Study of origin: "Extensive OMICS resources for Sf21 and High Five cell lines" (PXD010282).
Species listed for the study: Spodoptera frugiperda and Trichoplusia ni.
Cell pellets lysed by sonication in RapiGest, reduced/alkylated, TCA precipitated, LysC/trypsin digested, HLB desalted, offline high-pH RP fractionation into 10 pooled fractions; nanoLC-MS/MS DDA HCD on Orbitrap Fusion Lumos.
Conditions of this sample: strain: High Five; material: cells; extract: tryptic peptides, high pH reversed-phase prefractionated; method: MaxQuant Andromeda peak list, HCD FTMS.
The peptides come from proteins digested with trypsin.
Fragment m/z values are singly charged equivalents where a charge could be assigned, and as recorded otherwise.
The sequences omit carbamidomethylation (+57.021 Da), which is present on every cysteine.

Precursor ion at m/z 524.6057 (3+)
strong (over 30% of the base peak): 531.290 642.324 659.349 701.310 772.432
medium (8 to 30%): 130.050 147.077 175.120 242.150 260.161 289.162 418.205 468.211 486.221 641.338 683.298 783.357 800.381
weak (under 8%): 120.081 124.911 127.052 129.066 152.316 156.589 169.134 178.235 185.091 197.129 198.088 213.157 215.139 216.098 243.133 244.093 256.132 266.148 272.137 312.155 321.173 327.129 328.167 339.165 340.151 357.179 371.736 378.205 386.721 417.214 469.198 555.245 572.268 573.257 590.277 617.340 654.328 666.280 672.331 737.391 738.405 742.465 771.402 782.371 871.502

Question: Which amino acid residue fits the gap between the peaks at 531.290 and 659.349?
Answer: Here the gap is 128.059, a match for glutamine (Q) with its residue mass of 128.059.

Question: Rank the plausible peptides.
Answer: {"QDIESQVLQLENR": "high"}

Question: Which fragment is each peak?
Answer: 659.349 = y5, 772.432 = y6, 531.290 = y4, 642.324 = y5-NH3, 701.310 = b6, 418.205 = y3, 683.298 = b6-H2O, 289.162 = y2, 800.381 = b7, 783.357 = b7-NH3, 641.338 = y5-H2O, 242.150 = int(LQ), 486.221 = b4, 175.120 = y1, 468.211 = b4-H2O, 357.179 = b3, 555.245 = b5-H2O, 871.502 = y7, 340.151 = b3-NH3, 782.371 = b7-H2O, 573.257 = b5, 244.093 = b2, 243.133 = int(IE), 339.165 = b3-H2O, 469.198 = b4-NH3, 378.205 = y6-NH3(2+), 321.173 = y5-H2O(2+), 272.137 = y2-NH3, 215.139 = int(IE-CO), 216.098 = a2, 386.721 = y6(2+), 266.148 = y4(2+)